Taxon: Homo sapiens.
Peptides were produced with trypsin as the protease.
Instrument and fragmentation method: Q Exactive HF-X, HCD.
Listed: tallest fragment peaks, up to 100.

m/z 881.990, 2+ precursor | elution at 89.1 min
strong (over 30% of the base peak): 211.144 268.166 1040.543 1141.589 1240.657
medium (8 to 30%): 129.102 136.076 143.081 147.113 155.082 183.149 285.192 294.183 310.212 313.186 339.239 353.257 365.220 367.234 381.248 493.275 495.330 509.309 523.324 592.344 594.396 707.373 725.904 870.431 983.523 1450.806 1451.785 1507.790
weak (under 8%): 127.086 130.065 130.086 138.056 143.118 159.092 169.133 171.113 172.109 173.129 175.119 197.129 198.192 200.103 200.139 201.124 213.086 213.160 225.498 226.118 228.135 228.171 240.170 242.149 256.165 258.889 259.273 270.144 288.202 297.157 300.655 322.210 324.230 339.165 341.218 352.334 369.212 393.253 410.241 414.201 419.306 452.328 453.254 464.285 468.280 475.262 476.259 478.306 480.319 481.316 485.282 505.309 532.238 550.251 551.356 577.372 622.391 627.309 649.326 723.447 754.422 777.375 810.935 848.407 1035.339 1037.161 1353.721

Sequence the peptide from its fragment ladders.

The precursor ion (m/z 881.990, charge 2+) has a neutral mass of 1761.965 Da.

y series from the C-terminal end, starting value H2O + H+ (19.018):
y1 147.113: +128.095 = K
y2 294.183: +147.070 = F
y3 365.220: +71.037 = A
y4 493.275: +128.055 = Q
y5 592.344: +99.069 = V
y6 707.373: +115.029 = D
y7 870.431: +163.058 = Y
y8 983.523: +113.092 = L/I
y9 1040.543: +57.020 = G
y10 1141.589: +101.046 = T
y11 1240.657: +99.068 = V
y13 1450.806: +210.149 = a gap consistent with L/I + P
Subtract the last y ion from the whole peptide (MH+): 312.17 = a gap, left open

b ladder as read from the N-terminus, with a proton (1.007) as the base:
b2 143.081: +142.074 = possibly A + A
b3 256.165: +113.084 = L/I
b4 313.186: +57.021 = G
b5 410.241: +97.055 = P
b6 523.324: +113.083 = L/I
b7 622.391: +99.067 = V
b8 723.447: +101.056 = T

Putting the steps together: {142.074}LGPLVTGLYDVQAFK. This is not a full sequence. I and L are not distinguished.

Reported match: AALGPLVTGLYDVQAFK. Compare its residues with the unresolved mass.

142.074 = AA (calculated 142.074)
Calculated mass 1761.967 Da; observed 1761.965 Da.

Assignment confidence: 99%
Interpreted peaks: 127.09 -> internal-GP-CO; 129.10 -> y1-H2O; 130.09 -> y1-NH3; 136.08 -> imm. Y; 143.08 -> b2; 143.12 -> internal-LG-CO; 147.11 -> y1; 155.08 -> internal-GP; 171.11 -> internal-LG; 172.11 -> internal-QA-CO; 173.13 -> internal-VT-CO; 183.15 -> internal-PL-CO; 200.10 -> internal-QA; 200.14 -> internal-VQ-CO; 201.12 -> internal-VT; 211.14 -> internal-PL; 213.16 -> internal-LV; 228.14 -> internal-VQ; 228.17 -> a3; 242.15 -> internal-ALG; 256.17 -> b3; 268.17 -> internal-LGP; 285.19 -> a4; 294.18 -> y2; 310.21 -> internal-PLV; 313.19 -> b4; 365.22 -> y3; 367.23 -> internal-GPLV; 381.25 -> internal-LGPL; 410.24 -> b5; 414.20 -> internal-DVQA; 468.28 -> internal-PLVTG; 476.26 -> y4-NH3; 493.28 -> y4; 495.33 -> a6; 505.31 -> b6-H2O; 523.32 -> b6; 592.34 -> y5; 594.40 -> a7; 622.39 -> b7; 707.37 -> y6; 723.45 -> b8; 725.90 -> y13(2+); 754.42 -> y14(2+); 870.43 -> y7; 983.52 -> y8; 1040.54 -> y9; 1141.59 -> y10; 1240.66 -> y11; 1353.72 -> y12; 1450.81 -> y13; 1451.79 -> b15-H2O; 1507.79 -> y14